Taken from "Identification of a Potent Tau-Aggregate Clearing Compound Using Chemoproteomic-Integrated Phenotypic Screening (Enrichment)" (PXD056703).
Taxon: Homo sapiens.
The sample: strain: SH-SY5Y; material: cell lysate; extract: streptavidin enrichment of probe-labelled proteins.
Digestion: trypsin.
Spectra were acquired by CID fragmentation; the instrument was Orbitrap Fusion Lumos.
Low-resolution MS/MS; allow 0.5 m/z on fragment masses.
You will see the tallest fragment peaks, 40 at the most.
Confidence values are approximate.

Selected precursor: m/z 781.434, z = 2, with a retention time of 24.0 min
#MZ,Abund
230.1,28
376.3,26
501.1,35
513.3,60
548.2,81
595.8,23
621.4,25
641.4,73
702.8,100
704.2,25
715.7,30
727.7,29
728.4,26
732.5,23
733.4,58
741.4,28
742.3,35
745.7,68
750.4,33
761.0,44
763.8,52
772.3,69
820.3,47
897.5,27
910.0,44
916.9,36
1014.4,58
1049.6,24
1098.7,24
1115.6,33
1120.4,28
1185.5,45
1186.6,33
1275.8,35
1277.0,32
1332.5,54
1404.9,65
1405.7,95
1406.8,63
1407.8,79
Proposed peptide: [TMT6plex]-GPEQTSGQTAK[TMT6plex] - 99%
Elemental formula: C60[13C]8H114N16[15N]2O23 | Bonds covered: 8 of 10 | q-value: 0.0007 | From protein: Biorientation of chromosomes in cell division protein 1-like 1 (BOD1L1, Q8NFC6) | Taxon: Homo sapiens | Observed mass: 1560.853 Da | Order not fixed by the main ion series: P2-E3, G7-Q8
Matched peaks: 548.2 [y3], 641.4 [b4], 772.3 [prec-H2O++], 513.3 [b3], 1014.4 [b8], 733.4 [y5], 820.3 [y6], 742.3 [b5], 1275.8 [y10], 1115.6 [b9], 376.3 [y1], 1098.7 [b9-NH3], 1049.6 [y8]